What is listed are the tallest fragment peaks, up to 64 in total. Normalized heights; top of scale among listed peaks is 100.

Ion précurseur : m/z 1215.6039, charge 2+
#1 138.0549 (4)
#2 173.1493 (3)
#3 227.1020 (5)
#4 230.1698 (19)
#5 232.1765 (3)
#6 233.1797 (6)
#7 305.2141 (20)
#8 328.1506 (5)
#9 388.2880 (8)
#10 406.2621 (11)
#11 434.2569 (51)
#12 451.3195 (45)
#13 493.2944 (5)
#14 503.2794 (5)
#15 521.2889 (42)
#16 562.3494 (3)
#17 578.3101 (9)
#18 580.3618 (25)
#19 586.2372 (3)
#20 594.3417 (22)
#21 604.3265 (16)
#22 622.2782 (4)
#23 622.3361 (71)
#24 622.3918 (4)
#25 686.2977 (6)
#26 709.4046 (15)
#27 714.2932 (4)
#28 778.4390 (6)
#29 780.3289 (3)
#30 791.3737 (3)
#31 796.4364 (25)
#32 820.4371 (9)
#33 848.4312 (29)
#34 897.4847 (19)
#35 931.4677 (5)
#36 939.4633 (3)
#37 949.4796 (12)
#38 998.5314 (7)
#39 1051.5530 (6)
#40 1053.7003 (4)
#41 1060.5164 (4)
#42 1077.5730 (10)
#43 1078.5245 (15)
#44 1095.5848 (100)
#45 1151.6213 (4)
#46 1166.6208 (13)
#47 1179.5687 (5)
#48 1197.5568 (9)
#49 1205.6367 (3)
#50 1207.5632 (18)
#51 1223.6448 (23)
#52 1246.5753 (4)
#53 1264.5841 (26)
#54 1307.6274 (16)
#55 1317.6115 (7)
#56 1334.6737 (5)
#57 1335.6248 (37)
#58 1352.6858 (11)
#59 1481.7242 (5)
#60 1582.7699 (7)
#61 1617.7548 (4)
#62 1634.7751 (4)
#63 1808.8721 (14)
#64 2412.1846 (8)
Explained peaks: [(451.3195, "y1"), (580.3618, "y2"), (709.4046, "y3"), (796.4364, "y4"), (897.4847, "y5"), (998.5314, "y6"), (1095.5848, "y7"), (1166.6208, "y8"), (1223.6448, "y9"), (1352.6858, "y10"), (1481.7242, "y11"), (1582.7699, "y12"), (1808.8721, "y14"), (434.2569, "b1"), (521.2889, "b2"), (622.3361, "b3"), (848.4312, "b5"), (949.4796, "b6"), (1078.5245, "b7"), (1207.5632, "b8"), (1264.5841, "b9"), (1335.6248, "b10"), (1634.7751, "b13"), (562.3494, "y2-H2O"), (1077.5730, "y7-H2O"), (1205.6367, "y9-H2O"), (1334.6737, "y10-H2O"), (503.2794, "b2-H2O"), (604.3265, "b3-H2O"), (931.4677, "b6-H2O"), (1060.5164, "b7-H2O"), (1246.5753, "b9-H2O"), (1317.6115, "b10-H2O"), (406.2621, "a1"), (493.2944, "a2"), (594.3417, "a3"), (820.4371, "a5"), (1179.5687, "a8"), (1307.6274, "a10"), (227.1020, "int(PE)"), (328.1506, "int(TPE)"), (586.2372, "int(PETEE)"), (305.2141, "whole tag")]
Peptide matches:
1) [+304.2071]-ESTPETEEGAPTTSEEK[+304.2071] (99%)
Modified residues: a TMTpro tag on the N-terminus and a TMTpro tag on K17
Monoisotopic mass: 2429.1943 Da
Precursor mass error: -0.4 ppm
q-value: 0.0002
Protein match: Small muscular protein (Smpx, Q9DC77)
Location: 35-51
Neutral mass: 2429.193 Da
Residues the ladder does not order: P4-E5

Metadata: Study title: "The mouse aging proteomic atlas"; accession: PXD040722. organism=Mus musculus. The sample: strain: C57BL/6J; genotype: wild type; mixed in run: ages 6, 15, 24 and 30 months. Enzyme used for proteolysis: trypsin. What were the spectra measured on? Orbitrap Fusion Lumos.